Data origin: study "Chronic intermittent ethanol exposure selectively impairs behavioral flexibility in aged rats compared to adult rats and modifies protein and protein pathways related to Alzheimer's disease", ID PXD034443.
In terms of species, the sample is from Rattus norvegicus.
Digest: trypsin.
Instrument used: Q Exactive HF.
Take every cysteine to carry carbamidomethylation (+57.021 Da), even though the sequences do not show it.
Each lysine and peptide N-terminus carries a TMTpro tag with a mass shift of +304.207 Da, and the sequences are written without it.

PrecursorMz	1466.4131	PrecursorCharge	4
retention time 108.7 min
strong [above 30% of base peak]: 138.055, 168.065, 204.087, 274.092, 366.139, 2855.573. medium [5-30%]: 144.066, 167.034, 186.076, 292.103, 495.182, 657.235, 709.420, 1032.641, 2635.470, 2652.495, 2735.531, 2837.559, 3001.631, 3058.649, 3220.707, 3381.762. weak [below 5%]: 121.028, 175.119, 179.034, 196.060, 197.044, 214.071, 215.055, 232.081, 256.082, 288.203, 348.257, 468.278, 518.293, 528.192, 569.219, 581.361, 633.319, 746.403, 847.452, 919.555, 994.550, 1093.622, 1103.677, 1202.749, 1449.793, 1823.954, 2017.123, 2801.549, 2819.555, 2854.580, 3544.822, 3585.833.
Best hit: YLQPLLAVQFTN[Glycan:HexNAc6Hex6Fuc1NeuAc3]LTLDTEIR, 0.90
Mods: an N-glycan of composition HexNAc6Hex6Fuc1NeuAc3 on N12; Calculated monoisotopic mass: 5861.6232 Da; Error: +0.0 ppm; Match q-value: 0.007; Organism: Rattus norvegicus; Precursor neutral mass: 5861.623 Da; Stretches of unproven order: P4-L5, Q9-L13, T17-E18
What each peak is: 138.06 HexNAc fragment; 144.07 HexNAc fragment; 168.07 HexNAc-2H2O; 175.12 y1; 186.08 HexNAc-H2O; 204.09 HexNAc; 274.09 NeuAc-H2O; 288.20 y2; 292.10 NeuAc; 366.14 HexHexNAc; 468.28 b1; 518.29 y4; 528.19 Hex2HexNAc; 581.36 b2; 633.32 y5; 657.24 HexHexNAcNeuAc; 709.42 b3; 746.40 y6; 847.45 y7; 919.56 b5; 1032.64 b6; 1103.68 b7; 1202.75 b8; 2652.50 Y0; 2855.57 Y1; 3001.63 Y1+Fuc; 3058.65 Y2; 3220.71 Y3; 3544.82 Y5